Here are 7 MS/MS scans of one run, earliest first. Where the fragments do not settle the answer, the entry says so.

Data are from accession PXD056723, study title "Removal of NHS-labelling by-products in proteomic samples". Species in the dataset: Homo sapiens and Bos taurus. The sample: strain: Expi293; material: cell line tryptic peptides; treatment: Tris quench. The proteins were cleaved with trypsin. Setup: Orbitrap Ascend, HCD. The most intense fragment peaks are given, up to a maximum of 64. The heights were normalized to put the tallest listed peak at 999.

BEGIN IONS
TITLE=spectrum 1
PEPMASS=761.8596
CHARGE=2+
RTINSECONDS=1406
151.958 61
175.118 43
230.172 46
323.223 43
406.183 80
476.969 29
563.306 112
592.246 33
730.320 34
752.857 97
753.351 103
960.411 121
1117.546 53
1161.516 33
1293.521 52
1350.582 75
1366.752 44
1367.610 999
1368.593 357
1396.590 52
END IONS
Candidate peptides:
1) (tmtpro)-GNSPPSSGEAC(cam)R | high
Peak assignments:
* 175.118 = y1
* 406.183 = y3
* 563.306 = b3
* 592.246 = y5
* 752.857 = prec-H2O²⁺
* 753.351 = prec-NH3²⁺
* 960.411 = y9
* 1117.546 = b9

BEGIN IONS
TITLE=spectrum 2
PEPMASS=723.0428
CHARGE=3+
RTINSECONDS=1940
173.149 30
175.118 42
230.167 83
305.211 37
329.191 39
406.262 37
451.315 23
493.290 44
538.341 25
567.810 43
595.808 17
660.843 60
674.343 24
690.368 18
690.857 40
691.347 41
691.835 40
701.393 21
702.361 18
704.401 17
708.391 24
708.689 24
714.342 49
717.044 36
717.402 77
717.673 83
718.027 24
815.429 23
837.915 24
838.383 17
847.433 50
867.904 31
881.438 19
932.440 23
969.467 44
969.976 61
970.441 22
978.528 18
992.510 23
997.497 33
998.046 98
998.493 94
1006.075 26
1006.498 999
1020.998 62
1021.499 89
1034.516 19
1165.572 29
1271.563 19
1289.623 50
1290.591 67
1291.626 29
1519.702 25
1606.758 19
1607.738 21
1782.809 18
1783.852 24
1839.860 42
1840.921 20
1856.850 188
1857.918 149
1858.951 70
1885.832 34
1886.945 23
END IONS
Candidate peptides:
1) (tmtpro)-TSPQEGERYNYSK(tmtpro) | high
Peak assignments:
* 305.211 = whole tag
* 406.262 = b1
* 451.315 = y1
* 493.290 = b2
* 538.341 = y2
* 567.810 = y6²⁺
* 660.843 = y8²⁺
* 717.044 = prec-H2O³⁺
* 837.915 = y11²⁺
* 847.433 = b5
* 881.438 = y12²⁺
* 978.528 = y5

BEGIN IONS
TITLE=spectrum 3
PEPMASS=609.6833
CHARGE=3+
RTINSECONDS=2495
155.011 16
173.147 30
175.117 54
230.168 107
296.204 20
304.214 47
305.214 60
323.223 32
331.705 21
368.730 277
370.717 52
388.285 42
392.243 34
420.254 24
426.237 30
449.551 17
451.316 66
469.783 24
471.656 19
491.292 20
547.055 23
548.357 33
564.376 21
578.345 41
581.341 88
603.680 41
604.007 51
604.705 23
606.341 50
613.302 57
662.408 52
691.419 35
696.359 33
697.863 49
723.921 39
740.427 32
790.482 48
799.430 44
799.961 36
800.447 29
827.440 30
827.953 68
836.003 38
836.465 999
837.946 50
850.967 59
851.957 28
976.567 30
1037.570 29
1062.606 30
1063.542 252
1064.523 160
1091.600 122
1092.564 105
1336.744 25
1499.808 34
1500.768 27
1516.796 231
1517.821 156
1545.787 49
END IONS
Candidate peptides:
1) (tmtpro)-SVSLVGEDERK(tmtpro) | very high
Peak assignments:
* 304.214 = y2²⁺
* 305.214 = whole tag
* 368.730 = y3²⁺
* 392.243 = b1
* 451.316 = y1
* 578.345 = b3
* 603.680 = prec-H2O³⁺
* 604.007 = prec-NH3³⁺
* 691.419 = b4
* 976.567 = b7
* 1037.570 = y6
* 1091.600 = b8
* 1336.744 = y9

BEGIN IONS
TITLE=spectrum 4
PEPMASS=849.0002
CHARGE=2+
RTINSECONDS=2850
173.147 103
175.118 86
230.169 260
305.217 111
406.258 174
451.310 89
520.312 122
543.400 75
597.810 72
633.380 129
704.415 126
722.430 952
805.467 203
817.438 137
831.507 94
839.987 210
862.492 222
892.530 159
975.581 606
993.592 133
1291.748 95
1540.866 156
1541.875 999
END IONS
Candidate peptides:
1) (tmtpro)-TNLATGIPSSK(tmtpro) | very high
Peak assignments:
* 406.258 = b1
* 451.310 = y1
* 520.312 = b2
* 633.380 = b3
* 704.415 = b4
* 722.430 = y4
* 805.467 = b5
* 839.987 = prec-H2O²⁺
* 862.492 = b6
* 892.530 = y6
* 975.581 = b7
* 993.592 = y7
* 1291.748 = y10

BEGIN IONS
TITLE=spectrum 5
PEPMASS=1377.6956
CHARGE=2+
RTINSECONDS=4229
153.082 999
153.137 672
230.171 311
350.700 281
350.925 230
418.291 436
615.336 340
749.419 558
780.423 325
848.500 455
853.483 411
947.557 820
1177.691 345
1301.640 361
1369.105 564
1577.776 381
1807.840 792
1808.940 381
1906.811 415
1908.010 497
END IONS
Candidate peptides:
1) (tmtpro)-LTETVVTEYLNSGNANEAVNGVR | low
Peak assignments:
* 418.291 = b1
* 749.419 = b4
* 848.500 = b5
* 947.557 = b6
* 1301.640 = y13
* 1577.776 = y15
* 1807.840 = y17
* 1808.940 = b14-NH3

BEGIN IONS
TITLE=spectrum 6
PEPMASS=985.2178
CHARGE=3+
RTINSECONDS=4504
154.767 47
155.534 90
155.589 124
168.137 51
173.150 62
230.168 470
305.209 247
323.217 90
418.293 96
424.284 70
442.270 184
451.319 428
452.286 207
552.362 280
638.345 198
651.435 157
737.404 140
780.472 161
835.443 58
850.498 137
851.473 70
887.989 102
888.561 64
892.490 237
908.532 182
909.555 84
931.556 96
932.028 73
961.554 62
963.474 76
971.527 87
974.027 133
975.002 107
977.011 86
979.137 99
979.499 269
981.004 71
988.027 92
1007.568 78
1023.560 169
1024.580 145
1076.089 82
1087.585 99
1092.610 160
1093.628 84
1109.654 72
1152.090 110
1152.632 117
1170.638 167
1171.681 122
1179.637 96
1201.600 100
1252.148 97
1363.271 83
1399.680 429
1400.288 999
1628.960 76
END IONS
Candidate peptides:
1) (tmtpro)-FGEVLEISGK(tmtpro)DYVQEVTK(tmtpro) | very high
Peak assignments:
* 305.209 = whole tag
* 424.284 = a1
* 451.319 = y1
* 452.286 = b1
* 552.362 = y2
* 638.345 = b3
* 651.435 = y3
* 737.404 = b4
* 780.472 = y4
* 850.498 = b5
* 887.989 = y10²⁺
* 892.490 = b11²⁺
* 908.532 = y5
* 974.027 = b12²⁺
* 1023.560 = b13²⁺
* 1087.585 = b14²⁺
* 1092.610 = b7
* 1152.090 = b15²⁺
* 1152.632 = y7-H2O
* 1170.638 = y7
* 1179.637 = b8
* 1252.148 = b17²⁺

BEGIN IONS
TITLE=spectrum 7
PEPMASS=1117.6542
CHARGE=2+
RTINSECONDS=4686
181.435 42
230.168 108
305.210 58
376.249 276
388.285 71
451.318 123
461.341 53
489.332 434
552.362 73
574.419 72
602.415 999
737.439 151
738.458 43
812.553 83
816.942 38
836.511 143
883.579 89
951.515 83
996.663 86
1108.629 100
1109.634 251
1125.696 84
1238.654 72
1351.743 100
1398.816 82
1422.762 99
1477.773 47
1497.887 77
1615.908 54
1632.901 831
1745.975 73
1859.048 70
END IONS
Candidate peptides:
1) (tmtpro)-ALIPLALEGTDVGQTK(tmtpro) | moderate
2) (tmtpro)-ALLPLALEGTDVGQTK(tmtpro) | very low
Mass alone cannot separate the I and L versions.
Peak assignments (best match):
* 305.210 = whole tag
* 376.249 = b1
* 451.318 = y1
* 461.341 = a2
* 489.332 = b2
* 552.362 = y2
* 574.419 = a3
* 602.415 = b3
* 737.439 = y4
* 812.553 = b5
* 816.942 = y13²⁺
* 836.511 = y5
* 883.579 = b6
* 996.663 = b7
* 1109.634 = y8
* 1125.696 = b8
* 1238.654 = y9
* 1351.743 = y10
* 1398.816 = b11
* 1422.762 = y11
* 1497.887 = b12
* 1615.908 = y13-NH3
* 1632.901 = y13
* 1745.975 = y14
* 1859.048 = y15